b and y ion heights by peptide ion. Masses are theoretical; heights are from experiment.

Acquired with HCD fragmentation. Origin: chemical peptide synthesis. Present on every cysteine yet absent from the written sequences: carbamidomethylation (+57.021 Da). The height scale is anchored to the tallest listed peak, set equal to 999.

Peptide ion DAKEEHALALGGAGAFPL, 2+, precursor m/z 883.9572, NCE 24
<pre>
132.102 = 6 "y1"
187.071 = 5 "b2"
229.155 = 999 "y2"
376.223 = 200 "y3"
444.209 = 13 "b4"
447.260 = 5 "y4"
483.238 = 5 "b9^2"
504.282 = 14 "y5"
539.780 = 8 "b10^2"
568.291 = 8 "b11^2"
573.251 = 16 "b5"
575.319 = 8 "y6"
596.801 = 10 "b12^2"
632.320 = 42 "b13^2"
660.831 = 114 "b14^2"
689.362 = 49 "y8"
696.349 = 363 "b15^2"
710.310 = 30 "b6"
726.878 = 6 "y15^2"
769.884 = 499 "b16^2"
781.348 = 37 "b7"
790.925 = 9 "y16^2"
802.446 = 33 "y9"
818.410 = 53 "b17^2"
826.444 = 21 "y17^2"
873.483 = 22 "y10"
894.432 = 90 "b8"
965.469 = 79 "b9"
986.567 = 11 "y11"
1078.553 = 115 "b10"
1135.574 = 21 "b11"
1192.596 = 16 "b12"
1194.663 = 8 "y13"
1263.633 = 30 "b13"
1320.654 = 10 "b14"
1391.691 = 59 "b15"
1538.760 = 38 "b16"
</pre>

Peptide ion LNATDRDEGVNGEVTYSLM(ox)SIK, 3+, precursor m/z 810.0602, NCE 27
<pre>
147.113 = 112 "y1"
228.134 = 203 "b2"
299.171 = 60 "b3"
347.229 = 110 "y3"
486.723 = 69 "b9^2"
494.264 = 77 "y4"
593.278 = 75 "b11^2"
607.348 = 93 "y5"
621.789 = 117 "b12^2"
686.310 = 271 "b13^2"
694.380 = 402 "y6"
735.845 = 91 "b14^2"
786.368 = 128 "b15^2"
786.374 = 128 "b7"
857.444 = 473 "y7"
915.417 = 150 "b8"
958.491 = 999 "y8"
972.438 = 202 "b9"
1057.560 = 363 "y9"
1071.506 = 410 "b10"
1101.023 = 102 "y20^2"
1158.045 = 73 "y21^2"
1185.549 = 96 "b11"
1186.602 = 160 "y10"
1243.624 = 155 "y11"
1371.614 = 146 "b13"
</pre>

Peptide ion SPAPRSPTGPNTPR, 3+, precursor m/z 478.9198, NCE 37
<pre>
175.119 = 60 "y1"
185.092 = 259 "b2"
255.145 = 127 "b5^2"
256.129 = 48 "b3"
272.172 = 90 "y2"
292.661 = 79 "y5^2"
298.661 = 11 "b6^2"
321.172 = 7 "y6^2"
347.188 = 10 "b7^2"
373.219 = 51 "y3"
420.222 = 9 "y8^2"
487.262 = 157 "y4"
509.283 = 22 "b5"
541.789 = 44 "y10^2"
584.315 = 124 "y5"
590.315 = 999 "y11^2"
596.315 = 83 "b6"
625.834 = 721 "y12^2"
630.820 = 8 "b13^2"
641.337 = 177 "y6"
674.360 = 147 "y13^2"
693.368 = 9 "b7"
742.384 = 48 "y7"
794.416 = 22 "b8"
839.437 = 97 "y8"
851.437 = 45 "b9"
926.469 = 111 "y9"
</pre>

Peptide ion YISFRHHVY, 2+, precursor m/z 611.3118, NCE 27
<pre>
182.081 = 857 "y1"
281.150 = 136 "y2"
471.241 = 739 "b7^2"
473.238 = 209 "y7^2"
520.775 = 999 "b8^2"
529.780 = 197 "y8^2"
804.415 = 315 "b6"
941.474 = 211 "b7"
945.469 = 567 "y7"
</pre>

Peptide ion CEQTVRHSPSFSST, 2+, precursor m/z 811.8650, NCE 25
<pre>
207.098 = 122 "y2"
290.081 = 180 "b2"
418.139 = 149 "b3"
499.727 = 125 "b8^2"
591.770 = 249 "b10^2"
625.283 = 751 "y6"
665.304 = 535 "b11^2"
667.328 = 208 "y12^2"
708.820 = 787 "b12^2"
712.315 = 164 "y7"
752.336 = 441 "b13^2"
774.356 = 232 "b6"
849.374 = 158 "y8"
911.415 = 394 "b7"
998.447 = 999 "b8"
1005.475 = 259 "y9"
1104.543 = 157 "y10"
1182.532 = 100 "b10"
1205.591 = 142 "y11"
1329.600 = 122 "b11"
1333.650 = 108 "y12"
</pre>

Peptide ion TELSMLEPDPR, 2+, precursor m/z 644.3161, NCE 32
<pre>
175.119 = 45 "y1"
231.098 = 363 "b2"
272.172 = 999 "y2"
344.182 = 56 "b3"
431.214 = 35 "b4"
484.251 = 94 "y4"
562.254 = 14 "b5"
613.294 = 78 "y5"
675.338 = 10 "b6"
726.378 = 124 "y6"
857.419 = 86 "y7"
944.451 = 186 "y8"
1057.535 = 128 "y9"
</pre>

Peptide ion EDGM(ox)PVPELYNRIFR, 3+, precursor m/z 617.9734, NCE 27
<pre>
175.119 = 9 "y1"
245.077 = 9 "b2"
302.098 = 34 "b3"
434.743 = 2 "y6^2"
449.134 = 33 "b4"
491.285 = 17 "y7^2"
555.806 = 6 "y8^2"
604.333 = 359 "y9^2"
645.255 = 4 "b6"
653.867 = 26 "y10^2"
702.393 = 999 "y11^2"
775.911 = 16 "y12^2"
804.422 = 54 "y13^2"
861.935 = 7 "y14^2"
981.563 = 1 "y7"
1207.658 = 3 "y9"
</pre>

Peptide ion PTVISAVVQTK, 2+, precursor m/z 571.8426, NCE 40
<pre>
147.113 = 636 "y1"
199.108 = 999 "b2"
248.160 = 294 "y2"
298.176 = 478 "b3"
376.219 = 371 "y3"
411.260 = 84 "b4"
475.287 = 507 "y4"
569.329 = 42 "b6"
574.356 = 154 "y5"
645.393 = 154 "y6"
668.398 = 40 "b7"
732.425 = 432 "y7"
845.509 = 279 "y8"
944.578 = 146 "y9"
1045.625 = 99 "y10"
</pre>

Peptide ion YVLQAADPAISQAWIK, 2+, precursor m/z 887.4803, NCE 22
<pre>
147.113 = 287 "y1"
260.197 = 118 "y2"
263.139 = 304 "b2"
376.223 = 131 "b3"
446.276 = 72 "y3"
504.282 = 212 "b4"
517.313 = 58 "y4"
575.319 = 376 "b5"
645.372 = 47 "y5"
646.356 = 237 "b6"
699.872 = 257 "y13^2"
732.404 = 284 "y6"
756.414 = 700 "y14^2"
761.383 = 553 "b7"
845.488 = 71 "y7"
929.473 = 49 "b9"
1013.578 = 999 "y9"
1042.557 = 89 "b10"
1128.605 = 584 "y10"
1129.589 = 240 "b11"
1199.642 = 636 "y11"
1270.679 = 496 "y12"
1398.738 = 176 "y13"
1511.822 = 49 "y14"
1514.764 = 37 "b14"
</pre>

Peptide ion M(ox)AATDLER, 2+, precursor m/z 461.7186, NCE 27
<pre>
175.119 = 106 "y1"
219.080 = 525 "b2"
290.117 = 203 "b3"
304.162 = 74 "y2"
317.164 = 19 "y5^2"
352.682 = 17 "y6^2"
391.165 = 24 "b4"
417.246 = 241 "y3"
506.192 = 7 "b5"
532.273 = 233 "y4"
633.320 = 725 "y5"
704.357 = 999 "y6"
775.394 = 312 "y7"
</pre>

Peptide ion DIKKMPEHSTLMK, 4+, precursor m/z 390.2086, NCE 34
<pre>
147.113 = 999 "y1"
196.122 = 12 "y3^2"
229.118 = 106 "b2"
278.153 = 444 "y2"
290.162 = 17 "y5^2"
308.678 = 33 "b5^2"
314.829 = 52 "y8^3"
327.173 = 43 "b8^3"
357.213 = 53 "b3"
358.692 = 171 "y6^2"
389.866 = 25 "b10^3"
391.237 = 191 "y3"
421.726 = 12 "b7^2"
423.213 = 51 "y7^2"
443.905 = 117 "y11^3"
471.739 = 397 "y8^2"
481.600 = 23 "y12^3"
490.255 = 120 "b8^2"
492.285 = 109 "y4"
533.771 = 39 "b9^2"
537.260 = 60 "y9^2"
579.317 = 188 "y5"
584.295 = 55 "b10^2"
601.307 = 50 "y10^2"
616.349 = 41 "b5"
640.837 = 17 "b11^2"
716.376 = 128 "y6"
845.419 = 50 "y7"
942.471 = 48 "y8"
</pre>

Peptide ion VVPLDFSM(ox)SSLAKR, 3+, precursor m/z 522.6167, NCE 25
<pre>
175.119 = 11 "y1"
199.144 = 125 "b2"
303.214 = 2 "y2"
374.251 = 11 "y3"
448.237 = 9 "y8^2"
487.335 = 8 "y4"
521.771 = 22 "y9^2"
574.367 = 6 "y5"
579.285 = 130 "y10^2"
635.827 = 66 "y11^2"
661.399 = 11 "y6"
684.353 = 999 "y12^2"
733.887 = 5 "y13^2"
808.435 = 6 "y7"
895.467 = 10 "y8"
1042.535 = 3 "y9"
1157.562 = 11 "y10"
</pre>

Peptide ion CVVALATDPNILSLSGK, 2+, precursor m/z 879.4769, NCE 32
<pre>
147.113 = 22 "y1"
204.134 = 59 "y2"
260.106 = 999 "b2"
291.166 = 145 "y3"
359.175 = 712 "b3"
404.250 = 72 "y4"
430.212 = 490 "b4"
464.777 = 12 "y9^2"
491.282 = 298 "y5"
543.296 = 112 "b5"
604.366 = 211 "y6"
608.333 = 5 "y12^2"
614.333 = 55 "b6"
715.381 = 10 "b7"
717.451 = 51 "y7"
830.408 = 9 "b8"
831.493 = 22 "y8"
928.546 = 792 "y9"
1041.503 = 3 "b10"
1043.573 = 155 "y10"
1144.621 = 284 "y11"
1154.587 = 9 "b11"
1215.658 = 390 "y12"
1328.742 = 170 "y13"
1399.779 = 160 "y14"
1498.848 = 86 "y15"
</pre>

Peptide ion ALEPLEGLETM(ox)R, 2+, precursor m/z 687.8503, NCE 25
<pre>
175.119 = 9 "y1"
185.128 = 251 "b2"
314.171 = 104 "b3"
322.154 = 8 "y2"
411.224 = 14 "b4"
423.202 = 38 "y3"
426.200 = 8 "y7^2"
482.742 = 19 "y8^2"
524.308 = 23 "b5"
531.268 = 999 "y9^2"
552.245 = 74 "y4"
595.790 = 115 "y10^2"
652.332 = 3 "y11^2"
653.350 = 43 "b6"
665.329 = 28 "y5"
710.372 = 7 "b7"
722.350 = 175 "y6"
823.456 = 10 "b8"
851.393 = 97 "y7"
952.499 = 4 "b9"
964.477 = 26 "y8"
1053.546 = 1 "b10"
1061.530 = 281 "y9"
1190.572 = 29 "y10"
1200.582 = 1 "b11"
</pre>